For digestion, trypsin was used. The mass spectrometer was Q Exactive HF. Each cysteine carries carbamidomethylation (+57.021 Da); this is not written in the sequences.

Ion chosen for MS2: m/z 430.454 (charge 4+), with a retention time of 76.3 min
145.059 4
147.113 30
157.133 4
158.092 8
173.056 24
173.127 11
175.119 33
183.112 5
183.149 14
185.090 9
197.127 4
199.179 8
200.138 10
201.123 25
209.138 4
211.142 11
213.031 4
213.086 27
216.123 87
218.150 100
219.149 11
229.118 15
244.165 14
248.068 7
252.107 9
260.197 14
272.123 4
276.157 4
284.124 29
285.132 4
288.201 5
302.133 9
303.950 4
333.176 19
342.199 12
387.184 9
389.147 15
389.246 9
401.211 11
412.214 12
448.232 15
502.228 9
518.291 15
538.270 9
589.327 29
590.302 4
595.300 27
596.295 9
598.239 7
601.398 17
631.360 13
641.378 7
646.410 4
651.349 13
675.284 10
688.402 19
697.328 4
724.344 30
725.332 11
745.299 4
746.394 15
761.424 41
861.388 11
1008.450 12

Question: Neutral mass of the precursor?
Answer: 1717.787 Da; that is (m/z − 1.00728) times 4.

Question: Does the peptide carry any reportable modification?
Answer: No, nothing to report.

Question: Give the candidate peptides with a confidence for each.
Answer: LSCNHVFHEFCIR
Estimated confidence: very high, 99%

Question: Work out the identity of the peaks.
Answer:
175.12	y1
724.34	y5
595.30	y4
201.12	b2
448.23	y3
861.39	y6
173.13	a2
158.09	y1-17
183.11	b2-18
288.20	y2

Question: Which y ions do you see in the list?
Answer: y1, y2, y3, y4, y5 and y6.

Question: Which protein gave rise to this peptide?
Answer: E3 ubiquitin ligase RNF121 (RNF121, Q9H920), residues 249 to 261 (not unique: other genes encoding it, 1).

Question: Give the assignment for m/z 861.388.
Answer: Ion y6 is the peak at m/z 861.388: the last 6 residues (HEFCIR), charge 1+.